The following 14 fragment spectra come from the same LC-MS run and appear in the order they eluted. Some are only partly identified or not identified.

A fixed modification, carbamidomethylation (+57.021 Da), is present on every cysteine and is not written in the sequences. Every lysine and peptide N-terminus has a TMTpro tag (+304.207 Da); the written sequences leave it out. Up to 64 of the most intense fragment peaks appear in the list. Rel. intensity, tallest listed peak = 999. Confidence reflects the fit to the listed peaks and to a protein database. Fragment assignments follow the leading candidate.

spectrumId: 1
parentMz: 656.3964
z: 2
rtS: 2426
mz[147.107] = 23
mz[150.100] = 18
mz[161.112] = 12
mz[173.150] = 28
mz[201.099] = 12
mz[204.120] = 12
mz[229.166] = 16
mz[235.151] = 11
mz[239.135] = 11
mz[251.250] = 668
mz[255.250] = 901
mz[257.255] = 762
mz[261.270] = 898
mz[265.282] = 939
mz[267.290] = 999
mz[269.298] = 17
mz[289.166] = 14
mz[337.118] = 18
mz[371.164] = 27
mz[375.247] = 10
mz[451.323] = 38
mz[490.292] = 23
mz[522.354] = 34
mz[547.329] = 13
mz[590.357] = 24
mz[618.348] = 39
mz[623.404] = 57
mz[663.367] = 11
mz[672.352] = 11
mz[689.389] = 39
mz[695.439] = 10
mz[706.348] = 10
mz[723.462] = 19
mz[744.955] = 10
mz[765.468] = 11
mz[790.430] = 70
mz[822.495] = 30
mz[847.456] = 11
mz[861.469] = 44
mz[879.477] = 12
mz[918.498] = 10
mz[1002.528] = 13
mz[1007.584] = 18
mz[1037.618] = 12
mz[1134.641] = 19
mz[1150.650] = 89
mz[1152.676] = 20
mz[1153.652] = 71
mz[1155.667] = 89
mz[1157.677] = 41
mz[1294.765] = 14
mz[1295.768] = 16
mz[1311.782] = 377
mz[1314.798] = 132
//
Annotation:
451.323	y1
490.292	b2
522.354	y2
590.357	a4
618.348	b4
623.404	y3
672.352	b5-NH3
689.389	b5
765.468	y5
790.430	b6
822.495	y6
861.469	b7
1311.782	precursor
Proposed sequence: GQGAATAK 0.90

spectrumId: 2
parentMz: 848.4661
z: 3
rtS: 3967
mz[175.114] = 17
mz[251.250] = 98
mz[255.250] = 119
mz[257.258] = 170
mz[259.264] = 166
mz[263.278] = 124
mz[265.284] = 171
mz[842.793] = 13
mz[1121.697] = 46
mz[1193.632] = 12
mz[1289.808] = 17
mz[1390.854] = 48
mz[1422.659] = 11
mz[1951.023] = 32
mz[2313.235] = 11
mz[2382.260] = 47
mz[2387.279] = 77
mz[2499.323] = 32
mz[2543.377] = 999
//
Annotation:
842.793	precursor-NH3+++
1121.697	b5
1289.808	b7
1390.854	b8
1422.659	y14
2543.377	precursor
Proposed sequence: VSTPKPATPSTDSSTTTTR 0.60

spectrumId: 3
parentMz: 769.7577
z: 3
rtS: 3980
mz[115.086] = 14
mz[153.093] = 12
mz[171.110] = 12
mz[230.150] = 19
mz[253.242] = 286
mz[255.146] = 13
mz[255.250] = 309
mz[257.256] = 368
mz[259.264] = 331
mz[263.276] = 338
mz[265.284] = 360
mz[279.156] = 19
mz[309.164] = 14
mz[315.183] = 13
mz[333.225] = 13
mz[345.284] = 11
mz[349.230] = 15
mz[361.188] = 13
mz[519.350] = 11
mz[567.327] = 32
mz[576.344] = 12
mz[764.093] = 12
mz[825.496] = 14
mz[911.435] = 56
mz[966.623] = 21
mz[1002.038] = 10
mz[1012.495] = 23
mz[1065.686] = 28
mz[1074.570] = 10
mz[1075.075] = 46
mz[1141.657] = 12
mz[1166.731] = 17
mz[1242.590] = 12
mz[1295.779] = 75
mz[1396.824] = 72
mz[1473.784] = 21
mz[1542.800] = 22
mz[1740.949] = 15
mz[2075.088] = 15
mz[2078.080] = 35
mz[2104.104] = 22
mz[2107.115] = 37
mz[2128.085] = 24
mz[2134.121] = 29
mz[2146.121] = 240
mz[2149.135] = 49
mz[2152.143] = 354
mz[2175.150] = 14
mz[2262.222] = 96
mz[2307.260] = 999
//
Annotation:
255.146	y2-NH3
567.327	y5
764.093	precursor-NH3+++
911.435	y8
966.623	b3
1012.495	y9
1065.686	b4
1166.731	b5
1242.590	y11
1295.779	b6
1396.824	b7
1740.949	b10
2307.260	precursor
Proposed sequence: KTQVTETPCSPPTPR 0.90

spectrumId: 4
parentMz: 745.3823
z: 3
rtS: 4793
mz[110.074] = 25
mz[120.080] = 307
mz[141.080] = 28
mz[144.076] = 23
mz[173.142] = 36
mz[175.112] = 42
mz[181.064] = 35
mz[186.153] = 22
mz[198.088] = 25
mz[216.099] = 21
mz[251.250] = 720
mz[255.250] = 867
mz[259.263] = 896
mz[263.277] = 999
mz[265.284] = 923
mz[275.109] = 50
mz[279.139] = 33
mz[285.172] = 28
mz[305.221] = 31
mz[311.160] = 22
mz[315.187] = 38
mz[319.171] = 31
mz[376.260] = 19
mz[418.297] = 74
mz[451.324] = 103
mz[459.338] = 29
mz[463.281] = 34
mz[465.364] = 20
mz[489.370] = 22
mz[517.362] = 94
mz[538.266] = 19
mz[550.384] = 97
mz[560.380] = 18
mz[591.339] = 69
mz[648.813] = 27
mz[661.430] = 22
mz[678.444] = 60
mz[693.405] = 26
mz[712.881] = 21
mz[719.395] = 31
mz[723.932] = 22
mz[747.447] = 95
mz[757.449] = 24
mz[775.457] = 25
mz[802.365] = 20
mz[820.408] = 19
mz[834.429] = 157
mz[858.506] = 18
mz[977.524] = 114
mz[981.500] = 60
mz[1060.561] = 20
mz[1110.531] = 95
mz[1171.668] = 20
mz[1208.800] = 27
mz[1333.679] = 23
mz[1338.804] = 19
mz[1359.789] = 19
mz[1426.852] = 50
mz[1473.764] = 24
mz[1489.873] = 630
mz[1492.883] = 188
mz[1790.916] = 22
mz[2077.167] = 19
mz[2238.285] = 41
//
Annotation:
120.080	immonium F
451.324	y1
463.281	b2
550.384	y2
591.339	b3
678.444	y3
719.395	b4
775.457	y4-NH3
834.429	b5
981.500	b6
1110.531	b7
Proposed sequence: ASQQDFENAM(+15.99)NQVK 0.90

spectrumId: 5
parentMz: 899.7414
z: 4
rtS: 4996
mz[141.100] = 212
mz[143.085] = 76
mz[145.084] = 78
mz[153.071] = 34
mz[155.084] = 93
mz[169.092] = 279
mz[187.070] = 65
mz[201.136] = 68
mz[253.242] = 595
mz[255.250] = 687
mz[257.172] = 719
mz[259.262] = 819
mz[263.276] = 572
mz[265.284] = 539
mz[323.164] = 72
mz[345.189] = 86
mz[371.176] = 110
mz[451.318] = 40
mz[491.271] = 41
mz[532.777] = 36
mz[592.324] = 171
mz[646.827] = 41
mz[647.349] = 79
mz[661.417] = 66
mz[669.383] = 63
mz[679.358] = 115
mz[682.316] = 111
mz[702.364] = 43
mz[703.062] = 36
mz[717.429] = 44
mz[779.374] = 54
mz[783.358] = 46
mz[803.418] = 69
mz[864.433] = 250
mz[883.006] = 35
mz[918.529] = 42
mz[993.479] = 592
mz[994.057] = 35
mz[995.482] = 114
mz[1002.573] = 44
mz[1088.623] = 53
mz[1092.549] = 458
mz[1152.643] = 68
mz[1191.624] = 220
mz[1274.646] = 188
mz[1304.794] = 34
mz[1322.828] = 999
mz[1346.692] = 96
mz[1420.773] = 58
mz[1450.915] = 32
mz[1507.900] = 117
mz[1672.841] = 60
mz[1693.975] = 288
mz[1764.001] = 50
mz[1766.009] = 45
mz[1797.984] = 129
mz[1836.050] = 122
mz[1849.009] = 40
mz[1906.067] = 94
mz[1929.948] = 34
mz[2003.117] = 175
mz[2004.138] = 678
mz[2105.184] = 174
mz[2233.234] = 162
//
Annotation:
187.070	internal-GE
451.318	y1
491.271	b2
592.324	b3
679.358	b4
717.429	y8-NH3++
864.433	b6
883.006	y12++
918.529	y13++
993.479	b7
994.057	y15-NH3++
1002.573	y15++
1088.623	y17++
1092.549	b8
1152.643	y19++
1191.624	b9
1274.646	b10-H2O
1322.828	y7
1346.692	b11-NH3
1507.900	y9
1672.841	b15-NH3
1693.975	y11
1836.050	y13
2004.138	y15
2105.184	y16
2233.234	y18
Proposed sequence: DATSGQEVVTAGATPAAAGEGQPPSTGKK 0.99

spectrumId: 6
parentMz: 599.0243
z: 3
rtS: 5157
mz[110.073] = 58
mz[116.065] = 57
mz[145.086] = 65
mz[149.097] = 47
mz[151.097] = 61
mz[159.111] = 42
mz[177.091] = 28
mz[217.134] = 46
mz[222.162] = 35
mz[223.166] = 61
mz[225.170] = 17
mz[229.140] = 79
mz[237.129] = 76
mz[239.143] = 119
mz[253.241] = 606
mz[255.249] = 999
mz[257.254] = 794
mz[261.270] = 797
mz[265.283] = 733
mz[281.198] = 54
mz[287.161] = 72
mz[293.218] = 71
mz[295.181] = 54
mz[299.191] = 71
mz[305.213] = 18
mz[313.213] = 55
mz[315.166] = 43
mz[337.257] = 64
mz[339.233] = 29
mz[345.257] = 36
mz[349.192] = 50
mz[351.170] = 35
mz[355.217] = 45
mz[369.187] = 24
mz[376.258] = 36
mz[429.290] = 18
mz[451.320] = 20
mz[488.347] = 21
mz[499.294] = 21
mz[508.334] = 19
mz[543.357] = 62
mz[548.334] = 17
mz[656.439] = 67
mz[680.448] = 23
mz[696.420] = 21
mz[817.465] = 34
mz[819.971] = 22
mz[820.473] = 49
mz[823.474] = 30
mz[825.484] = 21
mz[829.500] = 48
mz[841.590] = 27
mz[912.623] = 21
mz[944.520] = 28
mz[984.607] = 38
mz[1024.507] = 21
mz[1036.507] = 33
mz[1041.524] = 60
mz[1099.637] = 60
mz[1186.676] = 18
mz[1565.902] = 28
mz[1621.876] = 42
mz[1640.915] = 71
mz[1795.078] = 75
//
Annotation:
305.213	tag ion
451.320	y1
508.334	y2
543.357	b2-NH3
656.439	b3-NH3
696.420	y4
984.607	b6
1099.637	b7
1186.676	b8
Proposed sequence: VRLPVDDSTGK 0.90

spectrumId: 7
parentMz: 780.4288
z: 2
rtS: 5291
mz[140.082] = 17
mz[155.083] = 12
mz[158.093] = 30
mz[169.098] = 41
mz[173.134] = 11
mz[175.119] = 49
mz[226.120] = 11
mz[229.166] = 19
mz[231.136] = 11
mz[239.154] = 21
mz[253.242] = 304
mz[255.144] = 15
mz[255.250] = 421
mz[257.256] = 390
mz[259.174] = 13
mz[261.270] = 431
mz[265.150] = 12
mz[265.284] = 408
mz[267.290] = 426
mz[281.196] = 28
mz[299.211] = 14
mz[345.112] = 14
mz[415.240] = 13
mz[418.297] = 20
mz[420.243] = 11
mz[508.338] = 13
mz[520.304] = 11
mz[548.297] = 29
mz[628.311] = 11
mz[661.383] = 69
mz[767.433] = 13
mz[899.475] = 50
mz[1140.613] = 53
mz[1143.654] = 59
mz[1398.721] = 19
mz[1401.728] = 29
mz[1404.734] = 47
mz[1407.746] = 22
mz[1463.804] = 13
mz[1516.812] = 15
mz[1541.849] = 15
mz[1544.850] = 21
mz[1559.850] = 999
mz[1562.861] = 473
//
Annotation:
158.093	y1-NH3
175.119	y1
255.144	y2-NH3
420.243	b1
520.304	a3
548.297	b3
661.383	b4
899.475	y8
1140.613	y11
1559.850	precursor
Proposed sequence: DGALPATMVQPR 0.90

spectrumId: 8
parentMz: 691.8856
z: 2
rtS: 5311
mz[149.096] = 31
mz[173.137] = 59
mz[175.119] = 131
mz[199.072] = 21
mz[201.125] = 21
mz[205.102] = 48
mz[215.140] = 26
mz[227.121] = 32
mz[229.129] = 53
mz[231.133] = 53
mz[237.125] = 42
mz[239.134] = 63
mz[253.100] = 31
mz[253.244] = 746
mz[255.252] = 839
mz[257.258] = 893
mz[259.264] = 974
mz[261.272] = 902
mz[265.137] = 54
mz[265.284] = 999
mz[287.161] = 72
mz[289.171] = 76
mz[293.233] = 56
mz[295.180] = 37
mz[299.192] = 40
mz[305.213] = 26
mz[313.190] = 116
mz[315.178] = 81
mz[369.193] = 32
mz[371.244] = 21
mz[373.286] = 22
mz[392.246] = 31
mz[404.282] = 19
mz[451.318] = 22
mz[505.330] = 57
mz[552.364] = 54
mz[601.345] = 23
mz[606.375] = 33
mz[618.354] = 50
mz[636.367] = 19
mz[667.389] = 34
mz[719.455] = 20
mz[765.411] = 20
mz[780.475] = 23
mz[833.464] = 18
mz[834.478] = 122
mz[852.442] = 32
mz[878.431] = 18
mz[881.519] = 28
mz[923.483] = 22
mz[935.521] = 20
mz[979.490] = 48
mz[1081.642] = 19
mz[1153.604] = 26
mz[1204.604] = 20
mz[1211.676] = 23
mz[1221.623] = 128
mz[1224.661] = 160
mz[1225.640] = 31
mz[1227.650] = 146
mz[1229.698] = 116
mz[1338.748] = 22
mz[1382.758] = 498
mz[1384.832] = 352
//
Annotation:
175.119	y1
229.129	y2-NH3
305.213	tag ion
404.282	b1
505.330	b2
618.354	y6
636.367	b3
765.411	b4
852.442	b5
878.431	y8
923.483	b6
979.490	y9
1382.758	precursor
Proposed sequence: VTMESALTAR 0.90

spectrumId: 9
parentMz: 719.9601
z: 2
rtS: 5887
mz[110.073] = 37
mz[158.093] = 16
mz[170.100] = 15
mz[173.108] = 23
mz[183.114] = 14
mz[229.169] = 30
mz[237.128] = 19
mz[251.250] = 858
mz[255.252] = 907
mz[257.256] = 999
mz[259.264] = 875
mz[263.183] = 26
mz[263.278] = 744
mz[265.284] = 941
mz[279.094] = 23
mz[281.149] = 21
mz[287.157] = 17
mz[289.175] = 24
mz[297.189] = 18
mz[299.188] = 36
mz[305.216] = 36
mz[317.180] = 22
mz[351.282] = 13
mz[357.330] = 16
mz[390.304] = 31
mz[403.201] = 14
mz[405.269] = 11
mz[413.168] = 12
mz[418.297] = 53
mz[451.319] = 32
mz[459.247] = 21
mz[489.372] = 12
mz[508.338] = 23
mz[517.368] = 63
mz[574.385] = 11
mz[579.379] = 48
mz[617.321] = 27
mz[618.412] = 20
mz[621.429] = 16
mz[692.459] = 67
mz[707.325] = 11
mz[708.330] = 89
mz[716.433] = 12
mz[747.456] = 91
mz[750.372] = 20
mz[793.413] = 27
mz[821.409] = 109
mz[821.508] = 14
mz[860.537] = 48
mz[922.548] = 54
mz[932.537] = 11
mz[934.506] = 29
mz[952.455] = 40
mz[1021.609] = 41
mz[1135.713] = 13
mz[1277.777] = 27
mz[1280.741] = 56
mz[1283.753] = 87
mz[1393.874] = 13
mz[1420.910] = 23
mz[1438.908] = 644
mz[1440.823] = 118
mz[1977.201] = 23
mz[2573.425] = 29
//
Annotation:
305.216	tag ion
390.304	a1
418.297	b1
451.319	y1
489.372	a2
517.368	b2
579.379	y2
618.412	b3
692.459	y3
747.456	b4
821.508	y4
860.537	b5
922.548	y5
1021.609	y6
1438.908	precursor
Proposed sequence: LVTEIQK 0.90

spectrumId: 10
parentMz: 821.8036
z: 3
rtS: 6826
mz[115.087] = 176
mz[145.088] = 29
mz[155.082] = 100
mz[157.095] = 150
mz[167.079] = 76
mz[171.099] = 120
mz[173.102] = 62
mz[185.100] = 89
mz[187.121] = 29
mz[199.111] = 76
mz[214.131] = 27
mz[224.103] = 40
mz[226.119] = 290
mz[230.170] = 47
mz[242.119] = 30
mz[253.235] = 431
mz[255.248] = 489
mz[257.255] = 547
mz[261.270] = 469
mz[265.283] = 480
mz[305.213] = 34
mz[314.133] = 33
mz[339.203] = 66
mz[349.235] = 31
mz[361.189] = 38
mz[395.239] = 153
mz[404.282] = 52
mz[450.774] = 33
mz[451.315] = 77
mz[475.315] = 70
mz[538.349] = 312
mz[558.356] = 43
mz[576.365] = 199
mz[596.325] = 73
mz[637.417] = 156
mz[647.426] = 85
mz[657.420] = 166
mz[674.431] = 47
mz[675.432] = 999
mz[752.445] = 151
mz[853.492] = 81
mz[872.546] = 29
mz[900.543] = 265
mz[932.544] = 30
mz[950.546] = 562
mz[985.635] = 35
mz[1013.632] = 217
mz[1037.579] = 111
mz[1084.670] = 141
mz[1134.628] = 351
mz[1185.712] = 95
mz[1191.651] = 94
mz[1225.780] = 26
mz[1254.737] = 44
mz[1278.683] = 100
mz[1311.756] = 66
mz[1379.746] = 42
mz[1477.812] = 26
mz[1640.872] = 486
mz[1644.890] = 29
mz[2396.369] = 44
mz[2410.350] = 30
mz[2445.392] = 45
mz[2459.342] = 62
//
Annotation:
155.082	internal-GP
226.119	internal-PQ
305.213	tag ion
314.133	internal-PTD
339.203	internal-PQL
404.282	b1
451.315	y1
475.315	b2
538.349	y2
558.356	b3-H2O
576.365	b3
596.325	y9++
637.417	y3
657.420	b4-H2O
675.432	b4
752.445	y4
853.492	y5
872.546	a6
900.543	b6
932.544	y6-H2O
950.546	y6
985.635	a7
1013.632	b7
1037.579	y7
1084.670	b8
1134.628	y8
1185.712	b9
1191.651	y9
1254.737	b10-H2O
1278.683	y10
1311.756	b11-H2O
Proposed sequence: VATVPQLATSGPSPTDVSK 0.99

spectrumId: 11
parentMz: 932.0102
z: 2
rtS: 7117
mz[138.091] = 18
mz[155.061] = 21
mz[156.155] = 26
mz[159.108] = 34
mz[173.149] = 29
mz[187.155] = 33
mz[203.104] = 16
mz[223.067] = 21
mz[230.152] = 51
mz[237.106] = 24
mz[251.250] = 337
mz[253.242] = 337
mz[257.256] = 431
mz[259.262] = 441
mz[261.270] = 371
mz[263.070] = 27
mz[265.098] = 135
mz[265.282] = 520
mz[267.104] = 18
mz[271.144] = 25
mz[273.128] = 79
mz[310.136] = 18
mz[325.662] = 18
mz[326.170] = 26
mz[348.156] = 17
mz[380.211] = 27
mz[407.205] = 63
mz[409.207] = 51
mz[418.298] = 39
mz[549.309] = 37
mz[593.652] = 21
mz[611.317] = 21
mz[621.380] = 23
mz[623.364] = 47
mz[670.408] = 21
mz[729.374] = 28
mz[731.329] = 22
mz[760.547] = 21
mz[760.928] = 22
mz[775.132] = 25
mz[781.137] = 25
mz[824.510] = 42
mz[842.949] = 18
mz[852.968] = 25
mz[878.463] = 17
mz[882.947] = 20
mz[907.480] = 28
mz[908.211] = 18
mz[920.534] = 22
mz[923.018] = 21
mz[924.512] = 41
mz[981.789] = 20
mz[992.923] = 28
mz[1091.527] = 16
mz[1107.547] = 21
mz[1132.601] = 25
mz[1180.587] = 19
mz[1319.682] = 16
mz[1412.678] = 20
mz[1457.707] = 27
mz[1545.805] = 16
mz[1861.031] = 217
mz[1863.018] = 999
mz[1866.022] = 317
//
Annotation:
418.298	b1
907.480	b6-H2O
920.534	y5-H2O
923.018	precursor-H2O++
1180.587	y8-NH3
1412.678	b10
1863.018	precursor
Proposed sequence: IFTGSDDCLVK 0.60

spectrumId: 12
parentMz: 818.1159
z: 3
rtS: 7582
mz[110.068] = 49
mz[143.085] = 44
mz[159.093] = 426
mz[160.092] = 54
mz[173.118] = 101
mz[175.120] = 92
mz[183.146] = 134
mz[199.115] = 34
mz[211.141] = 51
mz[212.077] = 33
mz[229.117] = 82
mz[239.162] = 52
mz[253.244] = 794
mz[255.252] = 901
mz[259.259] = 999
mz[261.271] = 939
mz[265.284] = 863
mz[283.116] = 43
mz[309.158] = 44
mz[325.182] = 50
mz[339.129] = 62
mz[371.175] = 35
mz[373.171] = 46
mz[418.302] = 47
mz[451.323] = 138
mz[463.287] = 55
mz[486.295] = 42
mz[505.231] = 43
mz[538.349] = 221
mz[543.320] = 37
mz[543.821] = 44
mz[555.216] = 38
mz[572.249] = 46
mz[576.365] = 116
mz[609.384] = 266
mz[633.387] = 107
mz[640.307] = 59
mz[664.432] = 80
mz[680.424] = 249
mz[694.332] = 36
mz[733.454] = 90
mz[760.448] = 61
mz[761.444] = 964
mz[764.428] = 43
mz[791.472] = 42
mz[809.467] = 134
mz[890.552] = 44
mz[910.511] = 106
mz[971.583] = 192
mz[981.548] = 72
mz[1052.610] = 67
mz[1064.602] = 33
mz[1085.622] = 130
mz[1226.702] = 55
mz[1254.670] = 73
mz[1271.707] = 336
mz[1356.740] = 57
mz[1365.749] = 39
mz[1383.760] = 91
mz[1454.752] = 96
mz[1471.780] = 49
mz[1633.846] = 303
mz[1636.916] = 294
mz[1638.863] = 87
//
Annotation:
159.093	immonium W
373.171	internal-EAAT
451.323	y1
463.287	b2
538.349	y2
576.365	b3
609.384	y3
633.387	b4
640.307	internal-PLNWE
680.424	y4
733.454	a5
761.444	b5
809.467	y5
910.511	y6
971.583	b7
981.548	y7
1085.622	b8
1254.670	b9-NH3
1271.707	b9
1454.752	b11-NH3
1471.780	b11
Proposed sequence: GTLGQPLNWEAATEAASK 0.99

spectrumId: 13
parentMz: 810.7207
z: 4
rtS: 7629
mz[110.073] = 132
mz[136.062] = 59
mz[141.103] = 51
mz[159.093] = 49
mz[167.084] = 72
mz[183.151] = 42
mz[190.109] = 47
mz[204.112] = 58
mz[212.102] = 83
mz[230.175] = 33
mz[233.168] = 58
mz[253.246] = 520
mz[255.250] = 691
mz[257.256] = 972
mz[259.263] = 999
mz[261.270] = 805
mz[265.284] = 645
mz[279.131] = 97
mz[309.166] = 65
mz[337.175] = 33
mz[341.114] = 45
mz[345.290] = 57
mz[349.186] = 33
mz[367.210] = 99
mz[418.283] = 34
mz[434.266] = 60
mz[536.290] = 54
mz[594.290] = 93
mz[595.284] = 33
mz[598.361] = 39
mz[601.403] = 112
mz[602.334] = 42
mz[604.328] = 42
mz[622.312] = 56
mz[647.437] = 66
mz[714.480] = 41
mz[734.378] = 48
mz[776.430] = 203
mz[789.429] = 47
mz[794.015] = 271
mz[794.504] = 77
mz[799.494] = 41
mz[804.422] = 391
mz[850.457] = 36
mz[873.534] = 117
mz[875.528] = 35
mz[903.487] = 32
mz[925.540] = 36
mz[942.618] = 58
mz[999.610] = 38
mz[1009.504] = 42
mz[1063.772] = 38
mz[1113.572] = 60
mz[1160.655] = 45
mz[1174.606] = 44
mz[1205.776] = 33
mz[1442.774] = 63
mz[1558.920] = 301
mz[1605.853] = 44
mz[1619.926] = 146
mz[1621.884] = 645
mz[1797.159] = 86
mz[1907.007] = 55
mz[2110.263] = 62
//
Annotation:
594.290	b2
647.437	y3
776.430	a4
794.015	y9++
804.422	b4
873.534	y5
999.610	y13++
1797.159	y11
Proposed sequence: ECPIPNVQNSPIPAKLPEPVK 0.90

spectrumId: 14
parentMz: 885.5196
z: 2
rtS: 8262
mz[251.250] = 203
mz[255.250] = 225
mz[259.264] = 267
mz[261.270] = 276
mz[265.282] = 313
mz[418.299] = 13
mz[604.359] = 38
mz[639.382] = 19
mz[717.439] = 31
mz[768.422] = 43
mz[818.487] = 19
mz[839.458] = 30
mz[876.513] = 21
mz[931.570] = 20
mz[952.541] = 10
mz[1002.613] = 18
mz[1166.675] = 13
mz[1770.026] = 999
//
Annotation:
418.299	b1
604.359	b3
639.382	y3
717.439	b4
768.422	y4
818.487	b5
839.458	y5
876.513	precursor-H2O++
931.570	b6
952.541	y6
1002.613	b7
1166.675	y8
1770.026	precursor
Proposed sequence: IADLTLAEMGK 0.90

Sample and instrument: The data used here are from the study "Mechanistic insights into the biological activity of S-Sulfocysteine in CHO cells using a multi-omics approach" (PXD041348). Organism of origin: Cricetulus griseus. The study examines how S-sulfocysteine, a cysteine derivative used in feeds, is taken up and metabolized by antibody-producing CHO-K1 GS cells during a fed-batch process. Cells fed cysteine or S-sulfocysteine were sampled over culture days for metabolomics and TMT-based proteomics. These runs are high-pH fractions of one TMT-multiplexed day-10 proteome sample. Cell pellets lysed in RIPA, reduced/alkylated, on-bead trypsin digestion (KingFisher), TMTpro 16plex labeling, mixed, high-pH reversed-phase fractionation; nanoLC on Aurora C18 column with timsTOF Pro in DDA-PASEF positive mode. Protease: trypsin. Data acquired on timsTOF Pro.